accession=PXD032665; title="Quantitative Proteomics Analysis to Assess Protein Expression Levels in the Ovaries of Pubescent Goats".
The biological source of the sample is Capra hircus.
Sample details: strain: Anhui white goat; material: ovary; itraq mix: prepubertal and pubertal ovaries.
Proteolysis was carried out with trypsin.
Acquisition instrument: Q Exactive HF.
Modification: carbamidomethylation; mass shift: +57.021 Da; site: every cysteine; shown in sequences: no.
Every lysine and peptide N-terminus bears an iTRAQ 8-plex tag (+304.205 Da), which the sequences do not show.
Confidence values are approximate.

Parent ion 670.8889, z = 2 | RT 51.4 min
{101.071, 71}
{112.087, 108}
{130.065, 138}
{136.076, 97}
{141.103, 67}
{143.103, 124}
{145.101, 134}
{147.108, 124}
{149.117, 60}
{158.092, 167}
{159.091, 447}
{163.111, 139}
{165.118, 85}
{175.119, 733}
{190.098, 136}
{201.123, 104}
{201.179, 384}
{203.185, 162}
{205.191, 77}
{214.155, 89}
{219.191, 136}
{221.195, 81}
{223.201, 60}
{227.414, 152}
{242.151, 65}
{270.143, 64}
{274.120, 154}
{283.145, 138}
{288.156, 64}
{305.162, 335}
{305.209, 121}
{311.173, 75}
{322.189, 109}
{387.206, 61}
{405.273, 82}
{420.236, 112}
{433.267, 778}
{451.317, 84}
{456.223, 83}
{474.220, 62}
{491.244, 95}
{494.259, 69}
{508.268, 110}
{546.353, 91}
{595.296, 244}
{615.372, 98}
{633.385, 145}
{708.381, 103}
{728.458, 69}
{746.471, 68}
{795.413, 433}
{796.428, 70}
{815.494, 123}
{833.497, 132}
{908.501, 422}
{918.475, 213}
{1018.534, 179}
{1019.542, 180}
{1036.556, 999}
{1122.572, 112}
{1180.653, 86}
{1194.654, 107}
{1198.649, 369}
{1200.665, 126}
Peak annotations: 175.119 = y1; 322.189 = y2; 508.268 = y3; 595.296 = y4; 708.381 = y5; 795.413 = y6; 908.501 = y7; 433.267 = b1; 546.353 = b2; 633.385 = b3; 746.471 = b4; 833.497 = b5; 158.092 = y1-NH3; 305.162 = y2-NH3; 491.244 = y3-NH3; 615.372 = b3-H2O; 728.458 = b4-H2O; 815.494 = b5-H2O; 405.273 = a1; 201.123 = IS internal; 270.143 = SLS-H2O internal; 274.120 = SW internal; 288.156 = SLS internal; 101.071 = imm Q; 112.087 = imm R-NH3; 159.091 = imm W; 305.209 = whole tag
Best hit: QISLSWFR
Reliability: probable
Mods: only the fixed ones; Molecular formula: C56[13C]7H97N16[15N]O15; Error: +5.8 ppm; Bond coverage: 7 of 7; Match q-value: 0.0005; Measured neutral mass: 1339.763 Da